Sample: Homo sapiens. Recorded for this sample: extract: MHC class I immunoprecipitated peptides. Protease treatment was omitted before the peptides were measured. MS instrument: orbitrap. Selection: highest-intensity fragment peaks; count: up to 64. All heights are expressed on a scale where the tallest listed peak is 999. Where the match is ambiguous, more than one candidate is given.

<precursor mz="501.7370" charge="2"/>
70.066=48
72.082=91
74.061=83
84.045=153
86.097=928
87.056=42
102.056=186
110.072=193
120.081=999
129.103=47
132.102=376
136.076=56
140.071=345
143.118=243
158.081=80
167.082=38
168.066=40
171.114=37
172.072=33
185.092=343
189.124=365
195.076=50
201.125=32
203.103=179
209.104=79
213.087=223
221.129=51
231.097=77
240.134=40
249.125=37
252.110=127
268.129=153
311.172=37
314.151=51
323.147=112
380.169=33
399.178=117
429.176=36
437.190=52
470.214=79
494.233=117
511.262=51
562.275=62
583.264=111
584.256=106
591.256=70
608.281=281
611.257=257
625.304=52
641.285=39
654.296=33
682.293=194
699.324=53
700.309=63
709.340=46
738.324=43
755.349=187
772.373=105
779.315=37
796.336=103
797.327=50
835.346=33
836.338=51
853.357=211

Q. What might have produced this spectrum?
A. ETFNHANGL - very strong

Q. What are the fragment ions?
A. immonium T = 74.061, immonium E-H2O = 84.045, immonium L/I = 86.097, immonium N = 87.056, a1 = 102.056, immonium H = 110.072, immonium F = 120.081, y1 = 132.102, y2-H2O = 171.114, int(NG) = 172.072, y2 = 189.124, a2 = 203.103, int(HA) = 209.104, b2-H2O = 213.087, int(TF-CO) = 221.129, b2 = 231.097, int(TF) = 249.125, int(NH) = 252.110, int(NHA) = 323.147, int(HANG) = 380.169, int(FNH) = 399.178, int(NHAN) = 437.190, int(FNHA) = 470.214, y5-NH3 = 494.233, y5 = 511.262, y6-NH3 = 608.281, b5-H2O = 611.257, y6 = 625.304, b6-H2O = 682.293, b6 = 700.309, y7-NH3 = 755.349, y7 = 772.373, b7-H2O = 796.336, b7-NH3 = 797.327, b8-H2O = 853.357

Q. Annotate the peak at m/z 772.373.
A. What appears at m/z 772.373 is y7, namely the last 7 residues (FNHANGL), charge 1+.

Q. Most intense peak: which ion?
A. The peak at m/z 120.081 is the ion immonium F, which here means the immonium ion of phenylalanine.

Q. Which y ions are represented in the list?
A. y1, y2, y5, y6 and y7.

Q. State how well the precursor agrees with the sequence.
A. The calculated value is m/z 501.7356, and the resulting error is +2.8 ppm.